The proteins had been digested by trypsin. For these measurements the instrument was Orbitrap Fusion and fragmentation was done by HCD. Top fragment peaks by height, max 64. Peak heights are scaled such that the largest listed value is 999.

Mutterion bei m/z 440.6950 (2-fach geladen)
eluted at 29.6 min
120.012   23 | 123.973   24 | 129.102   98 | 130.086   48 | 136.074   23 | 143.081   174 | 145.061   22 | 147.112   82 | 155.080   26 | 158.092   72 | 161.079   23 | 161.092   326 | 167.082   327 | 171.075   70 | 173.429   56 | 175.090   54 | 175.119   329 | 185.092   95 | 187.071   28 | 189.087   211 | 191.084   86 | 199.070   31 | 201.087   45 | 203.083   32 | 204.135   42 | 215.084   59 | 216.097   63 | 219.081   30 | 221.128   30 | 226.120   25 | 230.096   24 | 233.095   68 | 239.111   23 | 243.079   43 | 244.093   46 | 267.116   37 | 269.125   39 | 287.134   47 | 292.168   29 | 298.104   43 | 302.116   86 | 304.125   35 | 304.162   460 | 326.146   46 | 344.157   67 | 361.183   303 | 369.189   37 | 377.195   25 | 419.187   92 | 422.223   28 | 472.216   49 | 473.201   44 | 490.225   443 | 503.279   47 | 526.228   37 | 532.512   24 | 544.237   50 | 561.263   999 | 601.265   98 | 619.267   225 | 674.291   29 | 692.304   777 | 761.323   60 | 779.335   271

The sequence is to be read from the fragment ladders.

Precursor: m/z 440.6950; charge: 2+; neutral mass: 879.375 Da.

We read the y series from the C-terminus, starting from water plus a proton (19.018):
y1 175.119: +156.101 = R
y2 304.162: +129.043 = E
y3 361.183: +57.021 = G
y4 490.225: +129.042 = E
y5 561.263: +71.038 = A
y6 692.304: +131.041 = M
y7 779.335: +87.031 = S
What remains between the final y ion and the whole peptide (MH+)? 101.05 = T

Matched peptide: TSMAEGER. Calculated mass: 879.376 Da.

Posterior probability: 0.99
Assignments: 158.092 (y1-NH3), 161.092 (a2), 171.075 (b2-H2O), 175.119 (y1), 187.071 (internal EG), 189.087 (b2), 191.084 (internal SM-CO), 201.087 (internal AE), 219.081 (internal SM), 287.134 (y2-NH3), 302.116 (b3-H2O), 304.162 (y2), 344.157 (y3-NH3), 361.183 (y3), 472.216 (y4-H2O), 473.201 (y4-NH3), 490.225 (y4), 544.237 (y5-NH3), 561.263 (y5), 674.291 (y6-H2O), 692.304 (y6), 761.323 (y7-H2O), 779.335 (y7)